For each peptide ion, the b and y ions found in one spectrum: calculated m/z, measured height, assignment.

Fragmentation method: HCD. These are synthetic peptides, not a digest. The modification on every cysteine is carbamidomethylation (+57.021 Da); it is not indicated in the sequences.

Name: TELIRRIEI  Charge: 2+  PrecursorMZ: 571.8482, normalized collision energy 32
132.102 13 y1
231.098 80 b2
261.145 5 y2
343.719 2 y5 2+
344.182 23 b3
385.238 30 b6 2+
400.261 26 y6 2+
441.780 9 b7 2+
456.803 100 y7 2+
506.301 71 b8 2+
521.324 8 y8 2+
530.330 16 y4
613.367 7 b5
686.431 2 y5
769.468 3 b6
912.599 3 y7

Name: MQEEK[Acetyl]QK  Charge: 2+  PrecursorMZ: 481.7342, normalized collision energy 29
147.113 12 y1
260.106 35 b2
275.171 11 y2
389.149 4 b3
416.214 9 y6 2+
445.277 17 y3
518.192 2 b4
574.320 26 y4
703.362 100 y5
831.421 31 y6

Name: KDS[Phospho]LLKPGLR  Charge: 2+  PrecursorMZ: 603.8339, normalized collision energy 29
175.119 19 y1
244.129 29 b2
345.224 4 y3
442.277 100 y4
482.273 17 y8 2+
539.786 7 y9 2+
570.372 48 y5
637.296 10 b5
683.456 29 y6
765.391 19 b6
796.540 26 y7
963.539 9 y8
1032.549 4 b9

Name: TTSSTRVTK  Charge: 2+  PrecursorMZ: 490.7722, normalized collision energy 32
147.113 45 y1
203.103 16 b2
248.160 7 y2
389.725 6 y7 2+
440.248 17 y8 2+
604.378 10 y5
691.410 21 y6
778.442 100 y7
879.489 11 y8

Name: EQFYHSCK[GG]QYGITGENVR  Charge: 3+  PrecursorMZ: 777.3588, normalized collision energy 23
175.119 7 y1
258.108 15 b2
405.177 7 b3
504.759 5 y9 2+
574.294 46 y5
597.753 6 b8 2+
661.783 32 b9 2+
675.342 97 y6
705.299 7 b5
743.314 44 b10 2+
771.825 18 b11 2+
788.426 32 y7
813.389 13 y13 2+
828.367 42 b12 2+
845.448 100 y8
878.891 22 b13 2+
881.918 20 y14 2+
963.450 20 y15 2+
1008.511 61 y9
1036.984 25 y16 2+
1078.479 7 b17 2+
1136.569 10 y10

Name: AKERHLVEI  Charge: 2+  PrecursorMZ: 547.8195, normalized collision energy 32
132.102 9 y1
200.139 7 b2
261.145 11 y2
311.675 6 b5 2+
329.182 4 b3
360.213 7 y3
368.217 67 b6 2+
417.751 100 b7 2+
482.272 98 b8 2+
485.283 9 b4
512.301 7 y8 2+
610.356 2 y5
622.342 20 b5
735.426 47 b6
766.457 10 y6
834.494 59 b7
895.500 32 y7
963.537 14 b8
1023.595 2 y8

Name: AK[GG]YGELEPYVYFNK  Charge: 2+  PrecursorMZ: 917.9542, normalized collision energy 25
147.113 3 y1
261.156 17 y2
314.182 57 b2
408.224 23 y3
477.246 43 b3
534.267 10 b4
571.287 58 y4
663.310 20 b5
670.356 16 y5
761.367 2 y12 2+
776.394 26 b6
833.419 3 y6
882.436 20 y13 2+
905.436 59 b7
930.472 98 y7
1002.489 3 b8
1059.515 41 y8
1165.552 9 b9
1172.599 38 y9
1264.621 27 b10
1301.641 16 y10
1358.663 69 y11
1427.684 16 b11
1521.726 100 y12
1574.753 7 b12

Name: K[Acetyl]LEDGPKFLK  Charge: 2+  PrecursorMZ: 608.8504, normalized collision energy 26
147.113 30 y1
260.197 19 y2
284.197 50 b2
407.265 16 y3
413.239 22 b3
467.256 5 y8 2+
479.256 9 b8 2+
523.798 6 y9 2+
528.266 37 b4
535.360 1 y4
535.798 6 b9 2+
585.288 4 b5
632.413 8 y5
682.341 1 b6
689.434 64 y6
804.461 33 y7
810.436 8 b7
933.504 100 y8
957.504 18 b8
1046.588 25 y9
1070.588 30 b9

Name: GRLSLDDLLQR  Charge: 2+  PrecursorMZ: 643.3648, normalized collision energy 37
175.119 48 y1
214.130 17 b2
303.178 9 y2
327.214 3 b3
414.246 3 b4
416.262 7 y3
435.738 2 b8 2+
492.280 1 b9 2+
527.330 4 b5
529.346 73 y4
614.854 3 y10 2+
642.357 46 b6
644.373 47 y5
757.384 100 b7
759.400 25 y6
870.468 34 b8
872.484 18 y7
959.516 41 y8
983.552 21 b9
1072.600 26 y9
1111.611 10 b10

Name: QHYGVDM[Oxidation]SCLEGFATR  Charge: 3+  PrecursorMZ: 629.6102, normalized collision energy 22
175.119 5 y1
247.640 2 y4 2+
266.125 3 b2
276.167 8 y2
340.672 3 y6 2+
347.204 20 y3
350.656 1 b6 2+
397.214 8 y7 2+
424.174 10 b7 2+
429.188 3 b3
467.690 12 b8 2+
477.229 9 y8 2+
486.210 1 b4
494.272 15 y4
520.745 6 y9 2+
547.705 28 b9 2+
551.294 100 y5
585.278 7 b5
594.263 5 y10 2+
604.247 29 b10 2+
651.776 5 y11 2+
668.768 39 b11 2+
680.336 95 y6
697.279 13 b12 2+
700.305 6 b6
701.310 2 y12 2+
729.821 1 y13 2+
770.813 5 b13 2+
793.420 53 y7
806.332 3 b14 2+
811.353 5 y14 2+
847.340 7 b7
934.372 8 b8
953.451 10 y8
1040.483 8 y9
1094.403 8 b9
1207.487 4 b10